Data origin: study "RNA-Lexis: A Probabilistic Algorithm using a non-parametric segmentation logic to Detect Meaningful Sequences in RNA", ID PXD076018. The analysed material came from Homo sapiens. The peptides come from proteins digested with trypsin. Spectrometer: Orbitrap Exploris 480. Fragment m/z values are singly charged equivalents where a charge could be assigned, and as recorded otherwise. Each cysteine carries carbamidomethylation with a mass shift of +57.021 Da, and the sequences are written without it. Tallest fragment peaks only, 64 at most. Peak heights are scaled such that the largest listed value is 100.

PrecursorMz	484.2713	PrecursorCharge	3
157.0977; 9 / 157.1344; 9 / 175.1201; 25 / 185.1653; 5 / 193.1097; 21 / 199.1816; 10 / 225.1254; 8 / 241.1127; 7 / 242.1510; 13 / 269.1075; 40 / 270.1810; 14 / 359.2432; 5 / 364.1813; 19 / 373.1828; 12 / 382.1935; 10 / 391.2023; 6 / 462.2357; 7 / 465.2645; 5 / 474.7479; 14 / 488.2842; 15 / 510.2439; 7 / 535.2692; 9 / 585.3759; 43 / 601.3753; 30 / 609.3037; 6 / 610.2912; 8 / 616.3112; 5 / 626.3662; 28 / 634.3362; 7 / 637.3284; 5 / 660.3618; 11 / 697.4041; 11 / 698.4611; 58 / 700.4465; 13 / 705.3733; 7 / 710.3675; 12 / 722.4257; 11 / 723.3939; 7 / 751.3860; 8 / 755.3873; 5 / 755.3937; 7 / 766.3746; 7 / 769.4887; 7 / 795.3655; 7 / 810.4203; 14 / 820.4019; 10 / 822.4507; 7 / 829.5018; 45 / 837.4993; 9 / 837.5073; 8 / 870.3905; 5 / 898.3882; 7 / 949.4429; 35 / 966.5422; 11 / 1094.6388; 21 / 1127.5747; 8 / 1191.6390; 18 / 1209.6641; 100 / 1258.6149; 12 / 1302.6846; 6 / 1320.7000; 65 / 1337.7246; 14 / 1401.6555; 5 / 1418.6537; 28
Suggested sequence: LQN[Deamidated]KEHVIEALR
Probability correct: 99%
PTMs: deamidation on N3
Elemental formula: C63H107N19O20
Theoretical neutral mass: 1449.7940 Da
Precursor mass error: -1.3 ppm
Bonds covered: 10 of 11
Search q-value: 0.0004
Source protein: Large ribosomal subunit protein uL16 (RPL10, P27635)
Protein positions: 142-153
Species: Homo sapiens
Precursor neutral mass: 1449.792 Da
Order taken from the database: A10-L11
Marked peaks:
157.0977; 9 ? / 157.1344; 9 ? / 175.1201; 25 y1+ / 185.1653; 5 ? / 193.1097; 21 ? / 199.1816; 10 ? / 225.1254; 8 b2-NH3+ / 241.1127; 7 ? / 242.1510; 13 b2+ / 269.1075; 40 ? / 270.1810; 14 ? / 359.2432; 5 y3+ / 364.1813; 19 ? / 373.1828; 12 ? / 382.1935; 10 ? / 391.2023; 6 ? / 462.2357; 7 ? / 465.2645; 5 ? / 474.7479; 14 ? / 488.2842; 15 y4+ / 510.2439; 7 ? / 535.2692; 9 ? / 585.3759; 43 ? / 601.3753; 30 y5+ / 609.3037; 6 ? / 610.2912; 8 ? / 616.3112; 5 ? / 626.3662; 28 ? / 634.3362; 7 ? / 637.3284; 5 ? / 660.3618; 11 y11-H2O++ / 697.4041; 11 ? / 698.4611; 58 ? / 700.4465; 13 y6+ / 705.3733; 7 ? / 710.3675; 12 ? / 722.4257; 11 ? / 723.3939; 7 ? / 751.3860; 8 b6+ / 755.3873; 5 ? / 755.3937; 7 ? / 766.3746; 7 ? / 769.4887; 7 ? / 795.3655; 7 ? / 810.4203; 14 ? / 820.4019; 10 ? / 822.4507; 7 ? / 829.5018; 45 ? / 837.4993; 9 y7+ / 837.5073; 8 ? / 870.3905; 5 ? / 898.3882; 7 ? / 949.4429; 35 ? / 966.5422; 11 y8+ / 1094.6388; 21 y9+ / 1127.5747; 8 ? / 1191.6390; 18 ? / 1209.6641; 100 y10+ / 1258.6149; 12 ? / 1302.6846; 6 ? / 1320.7000; 65 y11-NH3+ / 1337.7246; 14 y11+ / 1401.6555; 5 ? / 1418.6537; 28 ?